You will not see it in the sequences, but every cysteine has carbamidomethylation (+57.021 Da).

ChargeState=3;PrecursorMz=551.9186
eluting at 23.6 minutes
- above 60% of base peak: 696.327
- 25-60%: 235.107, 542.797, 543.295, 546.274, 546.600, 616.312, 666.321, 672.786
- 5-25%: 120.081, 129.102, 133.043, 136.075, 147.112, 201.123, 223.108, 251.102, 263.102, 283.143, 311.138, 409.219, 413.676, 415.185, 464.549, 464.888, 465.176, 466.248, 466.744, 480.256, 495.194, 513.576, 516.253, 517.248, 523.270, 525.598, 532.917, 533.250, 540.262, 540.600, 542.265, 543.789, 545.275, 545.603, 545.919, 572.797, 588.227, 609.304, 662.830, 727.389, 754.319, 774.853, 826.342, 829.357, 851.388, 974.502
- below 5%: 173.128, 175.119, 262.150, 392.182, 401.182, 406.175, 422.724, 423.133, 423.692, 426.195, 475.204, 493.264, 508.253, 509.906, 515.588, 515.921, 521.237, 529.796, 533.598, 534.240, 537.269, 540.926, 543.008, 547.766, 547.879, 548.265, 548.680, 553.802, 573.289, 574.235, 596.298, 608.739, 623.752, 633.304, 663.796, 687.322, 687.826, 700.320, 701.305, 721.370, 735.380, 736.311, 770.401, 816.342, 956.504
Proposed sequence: DFCSVNSFQRHEK
Confidence: 99%
Not ruled out: n/a
Modifications: only the fixed ones
Formula: C70H104N22O23S
Theoretical neutral mass: 1652.7365 Da
Matched intensity: 31%
Residues whose order the peaks leave open: V5-S7, F8-E12
Ion assignments: 696.33 (y11++); 616.31 (y10++); 235.11 (a2); 129.10 (y1-H2O); 754.32 (b12++); 545.92 (precursor-H2O+++); 263.10 (b2); 120.08 (Imm-F); 513.58 (y12+++); 133.04 (Imm-C(cam)); 572.80 (y9++); 147.11 (y1); 687.83 (y11-H2O++ 13C); 423.13 (b3); 687.32 (y11-H2O++); 422.72 (y6++)

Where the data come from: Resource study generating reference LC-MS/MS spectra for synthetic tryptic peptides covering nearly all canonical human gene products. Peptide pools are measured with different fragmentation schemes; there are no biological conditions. The sample: run type: standard. Peptides were fragmented with HCD. Material: synthetic peptides.